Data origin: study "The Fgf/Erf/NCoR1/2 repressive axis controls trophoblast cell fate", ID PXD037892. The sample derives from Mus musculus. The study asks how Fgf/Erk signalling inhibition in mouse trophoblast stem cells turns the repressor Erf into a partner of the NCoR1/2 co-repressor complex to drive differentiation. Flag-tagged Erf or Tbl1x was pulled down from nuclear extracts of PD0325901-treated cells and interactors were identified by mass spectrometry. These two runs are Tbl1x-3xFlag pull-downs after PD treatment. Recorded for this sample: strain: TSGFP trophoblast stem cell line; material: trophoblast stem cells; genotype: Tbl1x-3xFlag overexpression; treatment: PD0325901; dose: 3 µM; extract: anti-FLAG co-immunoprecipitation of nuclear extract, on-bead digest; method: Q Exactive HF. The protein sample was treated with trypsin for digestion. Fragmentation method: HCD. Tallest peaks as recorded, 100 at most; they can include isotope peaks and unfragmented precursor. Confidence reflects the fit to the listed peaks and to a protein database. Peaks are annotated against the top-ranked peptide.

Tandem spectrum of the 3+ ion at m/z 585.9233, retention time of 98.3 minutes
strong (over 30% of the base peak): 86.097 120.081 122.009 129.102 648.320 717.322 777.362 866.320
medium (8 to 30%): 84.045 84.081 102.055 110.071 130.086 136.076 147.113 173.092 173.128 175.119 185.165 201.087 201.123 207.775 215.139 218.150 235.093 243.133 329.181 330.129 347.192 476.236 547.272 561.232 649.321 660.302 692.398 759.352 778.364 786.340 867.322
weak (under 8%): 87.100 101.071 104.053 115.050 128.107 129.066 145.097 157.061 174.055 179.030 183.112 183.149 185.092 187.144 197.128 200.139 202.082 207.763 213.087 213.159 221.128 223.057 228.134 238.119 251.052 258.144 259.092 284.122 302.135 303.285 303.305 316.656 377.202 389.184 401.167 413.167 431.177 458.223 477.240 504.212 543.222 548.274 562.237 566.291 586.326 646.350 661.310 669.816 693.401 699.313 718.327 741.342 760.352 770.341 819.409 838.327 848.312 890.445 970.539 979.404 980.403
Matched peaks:
- y1, 147.113
- y2, 218.150
- y3, 347.192
- y4, 476.236
- y5, 547.272
- y6, 648.320
- y7, 777.362
- y8, 890.445
- b3, 389.184
- b4, 504.212
- b5, 561.232
- b6, 660.302
- b7, 717.322
- b8, 866.320
- b9, 979.404
- y1-H2O, 129.102
- y1-NH3, 130.086
- y2-H2O, 200.139
- y2-NH3, 201.123
- y3-H2O, 329.181
- y4-H2O, 458.223
- y7-H2O, 759.352
- b5-H2O, 543.222
- b7-H2O, 699.313
- b8-H2O, 848.312
- a8, 838.327
- int TA-CO, 145.097
- int TA, 173.092
- int AE, 201.087
- int LE-CO, 215.139
- int LE, 243.133
- int EE, 259.092
- int ETA-H2O, 284.122
- int ETA, 302.135
- int AEE, 330.129
- int EDGV, 401.167
- int ETAE, 431.177
- imm. E-H2O, 84.045
- imm. K-NH3, 84.081
- imm. L/I, 86.097
- imm. E, 102.055
- imm. M, 104.053
- imm. L/I isotope, 87.100
- y4 isotope, 477.240
- y5 isotope, 548.274
- b5 isotope, 562.237
- y6 isotope, 649.321
- b6 isotope, 661.310
- b7 isotope, 718.327
- y7-H2O isotope, 760.352
- y7 isotope, 778.364
- b8 isotope, 867.322
- b9 isotope, 980.403
Possible identities: {"KMEDGVGC(+45.99)LETAEEAK": "high, 99%"}
Formula: C70H118N18O28S3
Precursor error: -2.5 ppm
Intensity explained: 68%
Observed mass: 1754.748 Da
Residues the ladder does not order: K1-E3